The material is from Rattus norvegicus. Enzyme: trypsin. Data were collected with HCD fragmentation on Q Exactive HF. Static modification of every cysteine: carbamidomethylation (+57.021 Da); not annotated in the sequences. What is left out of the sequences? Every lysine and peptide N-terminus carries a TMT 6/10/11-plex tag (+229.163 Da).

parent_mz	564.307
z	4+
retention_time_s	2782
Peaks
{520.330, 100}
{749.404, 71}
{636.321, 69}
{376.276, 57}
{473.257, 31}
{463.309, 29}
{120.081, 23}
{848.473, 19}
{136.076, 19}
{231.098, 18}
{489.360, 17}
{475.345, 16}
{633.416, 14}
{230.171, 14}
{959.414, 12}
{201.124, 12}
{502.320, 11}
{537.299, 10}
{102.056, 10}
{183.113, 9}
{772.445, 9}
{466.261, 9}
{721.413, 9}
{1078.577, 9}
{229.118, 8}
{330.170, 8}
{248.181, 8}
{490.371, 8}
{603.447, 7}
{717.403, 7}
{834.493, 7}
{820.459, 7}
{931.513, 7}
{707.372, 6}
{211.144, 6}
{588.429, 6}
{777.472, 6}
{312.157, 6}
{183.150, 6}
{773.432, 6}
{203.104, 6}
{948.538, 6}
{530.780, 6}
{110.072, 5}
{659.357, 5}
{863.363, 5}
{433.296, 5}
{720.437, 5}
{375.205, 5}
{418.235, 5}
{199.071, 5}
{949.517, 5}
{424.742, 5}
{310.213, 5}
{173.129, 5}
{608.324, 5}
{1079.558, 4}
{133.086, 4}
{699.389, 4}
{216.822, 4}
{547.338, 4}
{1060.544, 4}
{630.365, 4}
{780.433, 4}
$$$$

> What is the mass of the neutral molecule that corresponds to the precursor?
The calculation (m/z − 1.00728) × 4 returns 2253.199 Da.

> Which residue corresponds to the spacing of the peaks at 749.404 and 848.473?
The spacing of 99.069 matches valine (V), whose residue mass is 99.068.

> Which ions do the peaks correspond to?
376.276 [y1 +K] | 463.309 [y2 +S] | 520.330 [y3 +G] | 633.416 [y4 +L] | 777.472 [y6 +GS] | 834.493 [y7 +G] | 948.538 [y8 +N] | 473.257 [b3 +GAD] | 636.321 [b4 +Y] | 749.404 [b5 +L] | 848.473 [b6 +V] | 949.517 [b7 +T] | 502.320 [y3-H2O] | 466.261 [y8-NH3^2+] | 530.780 [y9-NH3^2+] | 931.513 [b7-H2O] | 1060.544 [b8-H2O] | 608.324 [a4] | 721.413 [a5] | 173.129 [internal-VT-CO] | 183.113 [internal-VT-H2O] | 201.124 [internal-VT] | 203.104 [internal-TE-CO] | 229.118 [internal-EV] | 231.098 [internal-TE] | 312.157 [internal-VTE-H2O] | 330.170 [internal-VTE] | 102.056 [immonium E] | 136.076 [immonium Y] | 230.171 [whole tag]

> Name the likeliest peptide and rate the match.
#1 GADYLVTEVENGGSLGSK: 99%